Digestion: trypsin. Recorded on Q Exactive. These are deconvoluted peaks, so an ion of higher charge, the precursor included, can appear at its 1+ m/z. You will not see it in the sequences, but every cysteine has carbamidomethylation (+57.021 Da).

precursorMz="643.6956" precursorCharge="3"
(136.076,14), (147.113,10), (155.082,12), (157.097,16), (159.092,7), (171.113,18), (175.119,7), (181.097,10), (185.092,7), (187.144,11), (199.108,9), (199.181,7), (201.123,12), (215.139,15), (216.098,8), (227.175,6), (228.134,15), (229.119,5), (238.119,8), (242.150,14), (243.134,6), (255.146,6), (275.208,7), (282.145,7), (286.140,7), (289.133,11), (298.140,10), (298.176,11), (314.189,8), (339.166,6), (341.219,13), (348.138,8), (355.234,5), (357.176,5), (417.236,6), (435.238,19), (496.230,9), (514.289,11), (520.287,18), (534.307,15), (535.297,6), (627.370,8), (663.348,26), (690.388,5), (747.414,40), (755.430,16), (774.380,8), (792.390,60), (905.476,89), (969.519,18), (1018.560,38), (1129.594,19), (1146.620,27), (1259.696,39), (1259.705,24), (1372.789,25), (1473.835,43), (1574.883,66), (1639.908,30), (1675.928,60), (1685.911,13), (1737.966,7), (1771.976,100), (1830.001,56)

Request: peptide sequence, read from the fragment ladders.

The precursor has m/z 643.6956 and charge 3+, which gives a neutral mass of 1928.065 Da.

Starting from water plus a proton (19.018), the y series reads from the C-terminus:
y1 147.113: +128.095 = K
y2 275.208: +128.095 = K
y3 435.238: +160.030 = C(+57.02)
y4 534.307: +99.069 = V
y5 663.348: +129.041 = E
y6 792.390: +129.042 = E
y7 905.476: +113.086 = L/I
y8 1018.560: +113.084 = L/I
y9 1146.620: +128.060 = Q
y10 1259.705: +113.085 = L/I
y11 1372.789: +113.084 = L/I
y12 1473.835: +101.046 = T
y13 1574.883: +101.048 = T
y14 1675.928: +101.045 = T
y16 1830.001: +154.073 = maybe G + P; order not shown
Gap from the last y ion to MH+: 99.07 = V

Putting the steps together: V[154.073]TTTLLQLLEEVCKK. This is not a full sequence. Read L as L or I.

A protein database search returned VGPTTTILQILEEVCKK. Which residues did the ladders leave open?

The gap of 154.073 is GP, calculated 154.074.
The peptide's calculated mass is 1928.065 Da.

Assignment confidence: high, 99%
Assignments:
- 905.476: y7
- 1574.883: y13
- 792.390: y6
- 1675.928: y14
- 1830.001: y16
- 1473.835: y12
- 1018.560: y8
- 1146.620: y9
- 663.348: y5
- 1372.789: y11
- 1259.705: y10
- 1129.594: y9-NH3
- 435.238: y3
- 171.113: int. PT-CO
- 157.097: b2
- 215.139: int. TI
- 534.307: y4
- 242.150: int. LQ
- 155.082: int. GP
- 201.123: int. EV-CO
- 289.133: int. CK
- 187.144: int. TI-CO
- 514.289: int. PTTTI
- 181.097: int. PT-H2O
- 147.113: y1
- 199.108: int. PT
- 774.380: y6-H2O
- 627.370: int. PTTTIL
- 275.208: y2
- 199.181: int. IL-CO
- 227.175: int. IL
- 417.236: int. TTTI
- 243.134: int. LE
- 355.234: int. ILQ
- 229.119: int. EV
- 357.176: int. GPTT